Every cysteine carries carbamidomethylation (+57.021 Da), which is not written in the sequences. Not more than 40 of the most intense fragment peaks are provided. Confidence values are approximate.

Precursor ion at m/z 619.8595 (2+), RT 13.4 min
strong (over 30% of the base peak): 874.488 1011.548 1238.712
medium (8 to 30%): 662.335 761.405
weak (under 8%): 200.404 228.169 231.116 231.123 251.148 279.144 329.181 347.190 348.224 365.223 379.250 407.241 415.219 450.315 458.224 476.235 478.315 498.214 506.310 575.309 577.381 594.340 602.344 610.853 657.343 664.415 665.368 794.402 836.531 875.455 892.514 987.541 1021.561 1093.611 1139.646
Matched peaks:
ion	m/z
y3	347.190
y4	476.235
y5	575.309
y6	662.335
y7	761.405
y8	874.488
y9	1011.548
y10	1139.646
b2	228.169
b3	365.223
b4	478.315
b5	577.381
b6	664.415
b8	892.514
b9	1021.561
y3-H2O	329.181
y4-H2O	458.224
a4	450.315
precursor-H2O^2+	610.853
precursor	1238.712
int(HL)	251.148
int(VSVE)	415.219
Best hit: VKHLVSVEEAK
Confidence in the match: 0.99
Modified residues: none
Error: +1.1 ppm
Intensity explained: 90%
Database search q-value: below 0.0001
Order not fixed by the main ion series: A10-K11

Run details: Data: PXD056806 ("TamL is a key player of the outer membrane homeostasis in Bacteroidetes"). Sample origin: Flavobacterium johnsoniae. Conditions of this sample: medium: CYE medium. Proteins were proteolysed with trypsin. The measurements were made on timsTOF Pro.